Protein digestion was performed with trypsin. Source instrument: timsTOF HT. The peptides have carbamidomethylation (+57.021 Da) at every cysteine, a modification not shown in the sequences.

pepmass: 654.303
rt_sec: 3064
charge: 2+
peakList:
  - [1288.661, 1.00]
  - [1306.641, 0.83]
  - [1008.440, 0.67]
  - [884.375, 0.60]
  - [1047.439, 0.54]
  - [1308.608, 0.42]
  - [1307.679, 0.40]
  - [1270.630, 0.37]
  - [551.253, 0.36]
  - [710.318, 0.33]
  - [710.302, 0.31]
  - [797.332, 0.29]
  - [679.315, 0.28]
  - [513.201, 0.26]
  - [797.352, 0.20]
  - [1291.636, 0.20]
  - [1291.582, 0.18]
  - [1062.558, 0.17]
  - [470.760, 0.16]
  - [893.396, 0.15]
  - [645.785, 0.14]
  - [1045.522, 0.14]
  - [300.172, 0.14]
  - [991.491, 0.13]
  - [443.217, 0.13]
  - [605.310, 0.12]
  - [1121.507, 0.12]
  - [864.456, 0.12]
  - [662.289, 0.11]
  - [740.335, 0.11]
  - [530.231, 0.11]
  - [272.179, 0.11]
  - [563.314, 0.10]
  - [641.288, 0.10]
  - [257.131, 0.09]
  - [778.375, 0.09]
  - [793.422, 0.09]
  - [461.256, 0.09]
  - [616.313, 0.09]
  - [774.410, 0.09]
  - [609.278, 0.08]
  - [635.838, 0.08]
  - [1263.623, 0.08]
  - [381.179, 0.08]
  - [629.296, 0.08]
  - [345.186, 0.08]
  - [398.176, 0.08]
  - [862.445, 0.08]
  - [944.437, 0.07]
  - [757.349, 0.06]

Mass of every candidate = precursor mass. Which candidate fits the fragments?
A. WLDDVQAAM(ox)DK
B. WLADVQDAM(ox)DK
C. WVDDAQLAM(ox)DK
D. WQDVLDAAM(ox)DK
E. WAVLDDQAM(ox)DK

Answer A: WLDDVQAAM(ox)DK. Count of matched b and y ions: 10 for A, 3 for B, 1 for C, 3 for D and 1 for E.

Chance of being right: 0.99
Labelled peaks:
a2 272.179
b2 300.172
y7-NH3^2+ 381.179
internal LDDV 443.217
b4 530.231
y5 551.253
b5 629.296
p-NH3^2+ 645.785
y6-NH3 662.289
y6 679.315
b6-NH3 740.335
b6 757.349
y7 778.375
y8 893.396
y9-CH4SO 944.437
y9 1008.440
y10 1121.507